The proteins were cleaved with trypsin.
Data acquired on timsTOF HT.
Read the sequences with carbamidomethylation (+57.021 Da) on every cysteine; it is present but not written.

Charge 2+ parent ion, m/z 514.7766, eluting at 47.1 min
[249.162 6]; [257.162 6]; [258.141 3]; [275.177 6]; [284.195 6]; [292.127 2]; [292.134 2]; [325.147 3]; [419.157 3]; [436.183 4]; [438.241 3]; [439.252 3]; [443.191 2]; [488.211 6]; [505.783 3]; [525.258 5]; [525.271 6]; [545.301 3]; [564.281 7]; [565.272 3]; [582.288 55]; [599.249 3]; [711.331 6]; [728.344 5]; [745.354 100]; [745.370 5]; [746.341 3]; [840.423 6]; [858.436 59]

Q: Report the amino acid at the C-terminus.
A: Lysine, i.e. K.

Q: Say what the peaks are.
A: y2 at 275.177, y3 at 438.241, y4 at 525.271, y5 at 582.288, y6 at 745.354, y7 at 858.436, b3 at 284.195, y2-H2O at 257.162, y2-NH3 at 258.141, y5-H2O at 564.281, y5-NH3 at 565.272, y7-H2O at 840.423, internal YQ at 292.127, internal GSYQ at 436.183

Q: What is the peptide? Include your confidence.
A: GLLYGSYQK
P(correct): 0.99

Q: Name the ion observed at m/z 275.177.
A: m/z 275.177 corresponds to y2, i.e. the last 2 residues (QK), charge 1+.

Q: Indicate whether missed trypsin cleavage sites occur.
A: No missed sites.

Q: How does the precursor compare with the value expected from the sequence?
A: The mass error is +4.7 ppm, as the calculated m/z is 514.7742.